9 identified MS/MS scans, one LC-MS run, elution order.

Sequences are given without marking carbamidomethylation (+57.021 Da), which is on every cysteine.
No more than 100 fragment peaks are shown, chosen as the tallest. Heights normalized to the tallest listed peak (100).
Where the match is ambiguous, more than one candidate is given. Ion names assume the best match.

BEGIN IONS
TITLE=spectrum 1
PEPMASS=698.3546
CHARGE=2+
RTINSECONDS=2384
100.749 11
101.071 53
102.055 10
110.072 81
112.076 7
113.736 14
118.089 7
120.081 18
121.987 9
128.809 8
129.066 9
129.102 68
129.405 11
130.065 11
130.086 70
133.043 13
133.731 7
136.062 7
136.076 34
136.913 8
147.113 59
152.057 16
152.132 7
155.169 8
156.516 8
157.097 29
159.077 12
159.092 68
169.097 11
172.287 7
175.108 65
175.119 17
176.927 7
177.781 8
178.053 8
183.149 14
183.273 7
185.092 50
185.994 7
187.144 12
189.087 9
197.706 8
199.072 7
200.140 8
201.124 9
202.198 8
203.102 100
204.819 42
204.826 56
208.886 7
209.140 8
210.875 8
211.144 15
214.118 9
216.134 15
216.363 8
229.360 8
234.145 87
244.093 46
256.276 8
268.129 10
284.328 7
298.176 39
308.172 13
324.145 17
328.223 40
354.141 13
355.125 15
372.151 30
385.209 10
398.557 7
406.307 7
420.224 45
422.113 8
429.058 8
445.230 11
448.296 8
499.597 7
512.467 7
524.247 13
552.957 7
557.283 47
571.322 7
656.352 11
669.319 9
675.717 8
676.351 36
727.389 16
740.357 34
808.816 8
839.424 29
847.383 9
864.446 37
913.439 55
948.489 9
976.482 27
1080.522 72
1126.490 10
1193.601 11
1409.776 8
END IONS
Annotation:
102.055: imm(E)
110.072: imm(H)
129.102: y1-18
130.086: y1-17
147.113: y1
159.092: imm(W)
175.108: a2
185.092: b2-18
201.124: internal IS
203.102: b2
216.134: y2-18
234.145: y2
298.176: b3-18
308.172: internal HAV
324.145: internal HW
354.141: internal SEH
385.209: b4-18
420.224: y3
445.230: internal HAVH
557.283: y4
656.352: y5
669.319: b6
727.389: y6
740.357: b7
839.424: b8
864.446: y7
948.489: a9
976.482: b9
1080.522: y9
1193.601: y10
What it could be:
#1 TTISEHAVHWSK: 99%
Cleavages seen: 9 of 11; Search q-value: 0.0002; Order not fixed by the main ion series: S4-E5

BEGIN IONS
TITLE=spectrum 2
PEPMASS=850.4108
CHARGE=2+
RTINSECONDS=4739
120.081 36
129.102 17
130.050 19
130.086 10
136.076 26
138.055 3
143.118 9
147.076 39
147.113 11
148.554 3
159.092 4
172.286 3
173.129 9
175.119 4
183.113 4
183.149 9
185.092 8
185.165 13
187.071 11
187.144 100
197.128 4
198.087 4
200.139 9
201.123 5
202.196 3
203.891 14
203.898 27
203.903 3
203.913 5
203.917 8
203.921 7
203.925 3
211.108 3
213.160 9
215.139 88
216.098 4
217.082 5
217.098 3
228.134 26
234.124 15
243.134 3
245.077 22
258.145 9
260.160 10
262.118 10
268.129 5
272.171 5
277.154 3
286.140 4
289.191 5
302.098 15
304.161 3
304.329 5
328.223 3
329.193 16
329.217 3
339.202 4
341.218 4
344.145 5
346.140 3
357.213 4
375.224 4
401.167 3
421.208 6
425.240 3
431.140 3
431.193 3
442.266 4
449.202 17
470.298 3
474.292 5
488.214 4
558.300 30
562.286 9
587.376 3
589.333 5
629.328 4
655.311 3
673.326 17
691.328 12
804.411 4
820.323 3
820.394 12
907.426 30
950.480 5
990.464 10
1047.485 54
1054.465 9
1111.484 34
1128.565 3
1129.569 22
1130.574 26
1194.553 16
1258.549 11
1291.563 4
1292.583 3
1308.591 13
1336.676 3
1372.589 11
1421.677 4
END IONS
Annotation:
120.081: imm(F)
175.119: y1
187.144: a2
197.128: b2-18
215.139: b2
272.171: y2
328.223: b3
329.193: y3
341.218: internal LLN
425.240: b4-17
442.266: b4
558.300: y5
589.333: b5
629.328: b6-17
655.311: y6-18
673.326: y6
820.394: y7
907.426: y8
990.464: y9-64
1047.485: y10-64
1054.465: y9
1111.484: y10
1194.553: y11-64
1258.549: y11
1308.591: y12-64
1372.589: y12
1421.677: y13-64
What it could be:
#1 TLLNFGM[+15.9949]SFDTQGPR: 99%
Cleavages seen: 12 of 14; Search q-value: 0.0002; Order not fixed by the main ion series: T1-L2, T11-Q12

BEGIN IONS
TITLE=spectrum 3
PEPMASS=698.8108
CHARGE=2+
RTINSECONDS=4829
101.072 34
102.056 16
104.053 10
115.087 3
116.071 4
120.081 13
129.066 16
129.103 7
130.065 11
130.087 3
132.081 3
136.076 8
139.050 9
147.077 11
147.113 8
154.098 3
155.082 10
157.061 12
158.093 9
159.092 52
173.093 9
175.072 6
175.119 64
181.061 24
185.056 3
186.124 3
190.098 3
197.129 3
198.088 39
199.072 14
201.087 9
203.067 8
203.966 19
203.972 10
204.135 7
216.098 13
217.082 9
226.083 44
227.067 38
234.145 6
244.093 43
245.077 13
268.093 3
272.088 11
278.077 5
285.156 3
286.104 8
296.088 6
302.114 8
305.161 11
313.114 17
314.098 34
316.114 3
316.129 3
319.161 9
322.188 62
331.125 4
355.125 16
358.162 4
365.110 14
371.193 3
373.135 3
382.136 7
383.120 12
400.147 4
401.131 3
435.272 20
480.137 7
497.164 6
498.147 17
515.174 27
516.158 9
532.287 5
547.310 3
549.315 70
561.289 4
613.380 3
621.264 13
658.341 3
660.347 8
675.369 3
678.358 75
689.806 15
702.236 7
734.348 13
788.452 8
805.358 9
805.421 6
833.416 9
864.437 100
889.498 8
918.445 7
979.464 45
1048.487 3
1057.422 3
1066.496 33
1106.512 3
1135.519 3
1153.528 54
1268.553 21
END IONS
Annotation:
101.072: a1
102.056: imm(E)
120.081: imm(F)
147.077: internal SS-28
157.061: internal SS-18
158.093: y1-17
159.092: imm(W)
175.072: internal SS
175.119: y1
185.056: internal DS-18
203.067: internal DS
216.098: a2
226.083: b2-18
227.067: b2-17
244.093: b2
302.114: internal DW
305.161: y2-17
313.114: b3-18
314.098: b3-17
316.129: internal WE
322.188: y2
331.125: b3
400.147: b4-18
401.131: b4-17
435.272: y3
515.174: b5-18
516.158: b5-17
532.287: y4-17
549.315: y4
660.347: y5-18
678.358: y5
689.806: parent-18^2+
702.236: b6-17
864.437: y6
979.464: y7
1048.487: y8-18
1057.422: b9-18
1066.496: y8
1135.519: y9-18
1153.528: y9
1268.553: y10
What it could be:
#1 QDSSDWENIFR: 99%
Cleavages seen: 10 of 10; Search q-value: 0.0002; Order not fixed by the main ion series: none
Probable co-eluting peptide: GYRDEIVSGETTLQELASK/3 at m/z 699.36, with y1 147.113, y2 234.145, y5 547.310, b5 621.264, y6 675.369, b6 734.348, y7 788.452, b7 833.416, y8 889.498, b10 1106.512

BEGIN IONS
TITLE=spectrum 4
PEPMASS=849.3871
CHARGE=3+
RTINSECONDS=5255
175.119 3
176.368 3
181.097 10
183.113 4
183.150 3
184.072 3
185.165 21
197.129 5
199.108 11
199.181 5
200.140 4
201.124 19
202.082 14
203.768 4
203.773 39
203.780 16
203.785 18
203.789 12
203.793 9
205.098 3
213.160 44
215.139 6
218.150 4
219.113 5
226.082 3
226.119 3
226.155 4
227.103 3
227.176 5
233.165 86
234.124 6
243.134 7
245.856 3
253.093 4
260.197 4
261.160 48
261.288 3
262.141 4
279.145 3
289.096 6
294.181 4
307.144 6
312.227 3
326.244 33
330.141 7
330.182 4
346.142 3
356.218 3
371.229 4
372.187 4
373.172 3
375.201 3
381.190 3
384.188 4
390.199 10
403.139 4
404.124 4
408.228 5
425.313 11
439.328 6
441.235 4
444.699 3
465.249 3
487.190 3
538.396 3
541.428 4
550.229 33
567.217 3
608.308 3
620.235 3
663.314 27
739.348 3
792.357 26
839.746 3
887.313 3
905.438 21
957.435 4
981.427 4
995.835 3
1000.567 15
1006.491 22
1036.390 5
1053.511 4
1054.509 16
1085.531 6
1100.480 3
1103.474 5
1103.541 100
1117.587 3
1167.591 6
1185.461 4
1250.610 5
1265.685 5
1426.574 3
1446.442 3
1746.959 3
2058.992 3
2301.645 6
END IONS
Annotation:
181.097: internal PT-18
184.072: internal NS-18
197.129: internal TL-18
199.108: internal PT
202.082: internal NS
205.098: internal FG
215.139: internal TL
233.165: a2
243.134: internal LE
261.160: b2
262.141: y2
289.096: internal CQ
356.218: internal LEL
372.187: y3-18
373.172: y3-17
375.201: internal IFGG
390.199: y3
403.139: internal GGCQ
404.124: internal CQD
408.228: b3
441.235: internal PTLE
465.249: b4
550.229: y4
663.314: y5
792.357: y6
905.438: y7
981.427: b9
1006.491: y8
1085.531: y9-18
1103.541: y9
1250.610: y10
1426.574: b13-17
What it could be:
#1 FIFGGCQGNSNNFPTLELCQDK: 99%
Cleavages seen: 13 of 21; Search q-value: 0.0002; Order not fixed by the main ion series: F1-I2, G5-N9, S10-N12, D21-K22

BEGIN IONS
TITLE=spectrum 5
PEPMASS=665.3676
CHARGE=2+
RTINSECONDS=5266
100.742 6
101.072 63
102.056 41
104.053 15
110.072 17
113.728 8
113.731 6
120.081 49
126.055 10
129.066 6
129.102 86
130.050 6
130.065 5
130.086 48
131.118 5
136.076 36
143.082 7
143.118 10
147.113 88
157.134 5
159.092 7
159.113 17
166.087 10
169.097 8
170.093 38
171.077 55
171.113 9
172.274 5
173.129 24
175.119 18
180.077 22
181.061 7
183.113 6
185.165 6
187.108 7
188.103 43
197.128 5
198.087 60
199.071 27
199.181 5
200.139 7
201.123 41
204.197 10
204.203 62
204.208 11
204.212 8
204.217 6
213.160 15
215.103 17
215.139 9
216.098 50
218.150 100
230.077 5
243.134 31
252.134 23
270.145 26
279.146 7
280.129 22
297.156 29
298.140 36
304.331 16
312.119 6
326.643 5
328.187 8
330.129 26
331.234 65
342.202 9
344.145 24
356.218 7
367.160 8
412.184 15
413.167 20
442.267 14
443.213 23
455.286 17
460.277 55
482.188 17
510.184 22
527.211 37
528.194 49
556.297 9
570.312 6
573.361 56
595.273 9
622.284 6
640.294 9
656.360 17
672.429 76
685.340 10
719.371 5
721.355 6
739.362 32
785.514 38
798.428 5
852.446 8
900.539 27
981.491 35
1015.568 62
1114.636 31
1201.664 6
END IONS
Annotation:
101.072: a1
102.056: imm(E)
129.102: y1-18
130.086: y1-17
147.113: y1
159.113: internal SV-28
169.097: internal SV-18
185.165: internal IV-28
187.108: internal SV
188.103: a2
198.087: b2-18
199.071: b2-17
200.139: y2-18
201.123: y2-17
213.160: internal IV
215.103: internal VD
215.139: internal LE-28
216.098: b2
218.150: y2
243.134: internal LE
297.156: b3-18
298.140: b3-17
328.187: internal DIV
330.129: internal VDD
331.234: y3
342.202: internal VLE
344.145: internal DDI
356.218: internal LEL
412.184: b4-18
413.167: b4-17
442.267: y4-18
443.213: internal VDDI
455.286: internal IVLE
460.277: y4
527.211: b5-18
528.194: b5-17
573.361: y5
640.294: b6-18
656.360: parent-18^2+
672.429: y6
739.362: b7-18
785.514: y7
852.446: b8-18
900.539: y8
981.491: b9-18
1015.568: y9
1114.636: y10
1201.664: y11
What it could be:
#1 QSVDDIVLELAK: 99%
Cleavages seen: 11 of 11; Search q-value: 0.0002; Order not fixed by the main ion series: none

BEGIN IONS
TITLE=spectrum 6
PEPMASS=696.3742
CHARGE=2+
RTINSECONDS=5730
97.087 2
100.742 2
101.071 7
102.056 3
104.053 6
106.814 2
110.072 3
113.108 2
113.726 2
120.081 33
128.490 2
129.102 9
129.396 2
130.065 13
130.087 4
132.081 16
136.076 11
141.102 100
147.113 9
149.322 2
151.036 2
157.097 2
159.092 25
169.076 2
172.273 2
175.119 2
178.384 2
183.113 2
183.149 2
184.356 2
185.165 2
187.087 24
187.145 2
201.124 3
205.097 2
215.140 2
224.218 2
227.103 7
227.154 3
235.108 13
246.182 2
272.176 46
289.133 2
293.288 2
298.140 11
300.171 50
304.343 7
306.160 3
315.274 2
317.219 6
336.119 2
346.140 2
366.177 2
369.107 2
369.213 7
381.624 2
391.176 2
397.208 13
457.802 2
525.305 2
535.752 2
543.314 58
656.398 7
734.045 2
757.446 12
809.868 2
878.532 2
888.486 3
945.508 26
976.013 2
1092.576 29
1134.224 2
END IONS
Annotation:
102.056: imm(E)
104.053: imm(M)
120.081: imm(F)
129.102: y1-18
130.087: y1-17
147.113: y1
159.092: imm(W)
187.145: internal TL-28
205.097: internal FG
215.140: internal TL
227.103: internal PE
246.182: y2
272.176: a2
298.140: internal PEA
300.171: b2
317.219: y3
391.176: internal WFG
397.208: internal PEAV
525.305: y5-18
543.314: y5
656.398: y6
757.446: y7
888.486: y8
945.508: y9
1092.576: y10
What it could be:
#1 LWFGMTLPEAVK: 99%
Cleavages seen: 9 of 11; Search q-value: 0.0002; Order not fixed by the main ion series: L1-W2, P8-E9

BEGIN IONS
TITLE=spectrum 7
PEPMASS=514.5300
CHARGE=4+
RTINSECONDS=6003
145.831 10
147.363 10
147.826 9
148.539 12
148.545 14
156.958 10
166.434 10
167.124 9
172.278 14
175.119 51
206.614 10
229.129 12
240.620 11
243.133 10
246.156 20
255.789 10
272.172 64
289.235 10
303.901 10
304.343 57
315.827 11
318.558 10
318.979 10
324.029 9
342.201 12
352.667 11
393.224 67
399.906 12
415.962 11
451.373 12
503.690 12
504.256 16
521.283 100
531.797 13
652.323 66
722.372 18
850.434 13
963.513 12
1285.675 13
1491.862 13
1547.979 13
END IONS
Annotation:
175.119: y1
229.129: y2-17
243.133: internal LE
246.156: y2
342.201: internal VLE
393.224: y3
504.256: y4-17
521.283: y4
531.797: b8^2+
652.323: y5
722.372: b5
850.434: b6
963.513: b7
What it could be:
#1 RWEHLQLVLEVMQFAR: 99%
Cleavages seen: 9 of 15; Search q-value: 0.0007; Order not fixed by the main ion series: R1-L5, L9-V11

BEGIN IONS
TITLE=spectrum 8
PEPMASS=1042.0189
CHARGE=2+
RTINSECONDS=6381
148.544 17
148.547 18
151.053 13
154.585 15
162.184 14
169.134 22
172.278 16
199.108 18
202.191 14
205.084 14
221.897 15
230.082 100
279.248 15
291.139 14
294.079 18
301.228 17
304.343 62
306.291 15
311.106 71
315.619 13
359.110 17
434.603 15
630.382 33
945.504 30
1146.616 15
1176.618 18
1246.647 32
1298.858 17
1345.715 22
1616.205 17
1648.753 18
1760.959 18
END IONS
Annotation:
311.106: b2
630.382: y6
945.504: y8
1246.647: y11
1345.715: y12
What it could be:
#1 YM[+15.9949]SSGPVVAMVWEGLDVVK: 90%
Cleavages seen: 5 of 18; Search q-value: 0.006; Order not fixed by the main ion series: Y1-M2, S3-V7, A9-V11, W12-E13, G14-K19

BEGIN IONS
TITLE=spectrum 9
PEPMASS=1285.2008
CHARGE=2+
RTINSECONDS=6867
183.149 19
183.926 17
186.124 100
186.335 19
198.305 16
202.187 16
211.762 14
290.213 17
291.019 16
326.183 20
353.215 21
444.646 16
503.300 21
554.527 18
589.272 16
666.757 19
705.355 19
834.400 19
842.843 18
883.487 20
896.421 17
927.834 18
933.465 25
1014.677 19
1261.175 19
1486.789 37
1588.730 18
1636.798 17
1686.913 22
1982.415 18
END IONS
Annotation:
326.183: b4-18
503.300: y4
705.355: y6
834.400: y7
883.487: b9
933.465: y8
1486.789: y14
1686.913: y16
What it could be:
#1 ASGKPITDLTVAQVLAAVESDGWLK: 90%
Cleavages seen: 6 of 24; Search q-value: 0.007; Order not fixed by the main ion series: A1-L9, T10-V11, A12-A17, S20-D21, G22-K25

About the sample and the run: Enzyme used for proteolysis: trypsin. The mass spectrometer was Q Exactive.